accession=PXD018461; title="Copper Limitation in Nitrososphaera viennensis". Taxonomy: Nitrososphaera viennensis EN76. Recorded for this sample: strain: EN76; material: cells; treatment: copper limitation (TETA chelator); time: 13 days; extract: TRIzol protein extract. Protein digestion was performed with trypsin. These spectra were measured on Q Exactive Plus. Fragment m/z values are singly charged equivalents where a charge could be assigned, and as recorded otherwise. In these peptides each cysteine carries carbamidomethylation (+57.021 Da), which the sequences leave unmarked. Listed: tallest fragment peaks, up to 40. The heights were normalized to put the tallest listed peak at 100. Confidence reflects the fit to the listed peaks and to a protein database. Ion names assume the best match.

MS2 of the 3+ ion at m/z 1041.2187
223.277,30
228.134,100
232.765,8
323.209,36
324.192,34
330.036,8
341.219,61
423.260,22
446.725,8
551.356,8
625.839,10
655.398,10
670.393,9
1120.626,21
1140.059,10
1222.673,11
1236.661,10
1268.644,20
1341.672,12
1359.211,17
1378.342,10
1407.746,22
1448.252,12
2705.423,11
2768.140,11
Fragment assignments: y10 (1120.626), y13 (1407.746), y24(2+) (1341.672), b2 (228.134), b3 (341.219), b3-H2O (323.209), b3-NH3 (324.192), b4-NH3 (423.260), b6-H2O (670.393)
Peptide: QVIVFTIDTSVLNHFGETPLYGIVGM(+15.99)VR, possible